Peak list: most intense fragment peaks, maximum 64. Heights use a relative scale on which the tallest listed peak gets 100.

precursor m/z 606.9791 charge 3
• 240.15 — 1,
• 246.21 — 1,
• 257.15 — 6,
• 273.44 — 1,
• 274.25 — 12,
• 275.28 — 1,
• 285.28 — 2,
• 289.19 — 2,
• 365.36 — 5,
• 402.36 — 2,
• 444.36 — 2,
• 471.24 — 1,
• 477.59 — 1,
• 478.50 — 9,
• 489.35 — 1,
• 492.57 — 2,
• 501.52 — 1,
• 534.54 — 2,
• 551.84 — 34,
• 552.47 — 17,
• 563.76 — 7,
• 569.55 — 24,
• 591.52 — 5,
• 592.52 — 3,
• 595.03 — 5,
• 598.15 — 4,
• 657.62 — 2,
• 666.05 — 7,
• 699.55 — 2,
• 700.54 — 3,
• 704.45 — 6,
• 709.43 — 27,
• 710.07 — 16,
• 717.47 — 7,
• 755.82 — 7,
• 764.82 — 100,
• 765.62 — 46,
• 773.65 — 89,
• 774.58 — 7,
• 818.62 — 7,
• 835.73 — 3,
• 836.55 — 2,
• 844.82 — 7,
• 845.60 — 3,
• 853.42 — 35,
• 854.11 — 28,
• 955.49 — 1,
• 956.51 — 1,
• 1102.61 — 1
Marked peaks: 365.36 (y3) | 591.52 (y5) | 704.45 (y6) | 818.62 (y7) | 551.84 (y9^2) | 666.05 (y11^2) | 709.43 (y12^2) | 773.65 (y13^2) | 853.42 (y14^2) | 569.55 (y14^3) | 274.25 (b2) | 402.36 (b3) | 489.35 (b4) | 717.47 (b6) | 478.50 (y8^2 or y4)
Suggested sequence: IC[+57.0215]QSLDFHNLIISMK
Estimated confidence: very high
Calculated mass: 1817.9168 Da | Cleavages seen: 9 of 14 | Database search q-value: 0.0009 | Precursor neutral mass: 1817.915 Da

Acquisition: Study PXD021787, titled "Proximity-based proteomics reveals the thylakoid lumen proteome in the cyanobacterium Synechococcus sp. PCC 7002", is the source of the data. The study's record names Synechococcus sp. and Picosynechococcus sp. PCC 7002. In vivo biotin-phenol/H2O2 labelling, bead-beating lysis in RIPA buffer, streptavidin bead enrichment, on-bead trypsin digestion, STAGE-tip desalting; nanoLC on BEH C18 with a 160 min gradient, Q Exactive HF-X top-12 DDA; MaxQuant LFQ. Conditions of this sample: strain: PCC 7002; material: cells; medium: A+ medium, 37 °C, continuous light; treatment: biotin-phenol 2.5 mM 30 min then H2O2 10 mM 1 min (APEX2 labelling); extract: streptavidin enrichment of biotinylated proteins, on-bead trypsin digest. Proteins were cut into peptides with trypsin. Data acquired on Q Exactive HF-X. MS2 resolution: low (0.5 m/z tolerance).